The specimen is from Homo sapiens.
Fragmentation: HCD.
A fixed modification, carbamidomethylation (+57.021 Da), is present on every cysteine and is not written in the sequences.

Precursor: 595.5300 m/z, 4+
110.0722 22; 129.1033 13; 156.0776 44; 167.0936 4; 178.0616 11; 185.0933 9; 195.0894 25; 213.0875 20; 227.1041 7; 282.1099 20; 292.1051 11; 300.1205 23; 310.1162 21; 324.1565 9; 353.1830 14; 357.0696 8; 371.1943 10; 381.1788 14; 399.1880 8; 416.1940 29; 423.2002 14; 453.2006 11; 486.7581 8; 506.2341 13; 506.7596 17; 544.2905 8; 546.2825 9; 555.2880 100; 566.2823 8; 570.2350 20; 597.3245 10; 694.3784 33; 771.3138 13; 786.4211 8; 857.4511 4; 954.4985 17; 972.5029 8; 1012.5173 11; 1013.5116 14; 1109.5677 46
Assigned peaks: 555.2880 y(9)++ | 1109.5677 y(9) | 156.0776 y(1) | 694.3784 internal PPEELK | 416.1940 y(3) | 195.0894 b(2) | 300.1205 internal PDS | 110.0722 immonium H | 310.1162 b(3) | 282.1099 internal PDS-H2O | 570.2350 b(5) | 213.0875 internal PD | 506.7596 y(8)++ | 423.2002 b(4) | 1013.5116 y(8) M+1 | 771.3138 b(7) | 1012.5173 y(8) | 453.2006 internal PPEE | 292.1051 b(3)-H2O | 597.3245 internal PEELK | 185.0933 internal PD-CO | 546.2825 y(9)-H2O++ | 324.1565 internal PPE | 786.4211 y(6) | 544.2905 y(4) | 399.1880 internal PDSV | 566.2823 internal PPEEL | 227.1041 internal PE | 167.0936 a(2)
Match: GHDLM[Oxidation]SNTPDSVPPEELKPYH, probability 99%
Modifications: oxidation on M5 | Elemental formula: C103H155N27O36S | Calculated mass: 2378.0849 Da | Share of listed intensity explained: 83% | Bonds covered: 11 of 20 | Protein match: Aspartate--tRNA ligase, mitochondrial (DARS2, Q6PI48) | Protein positions: 610-630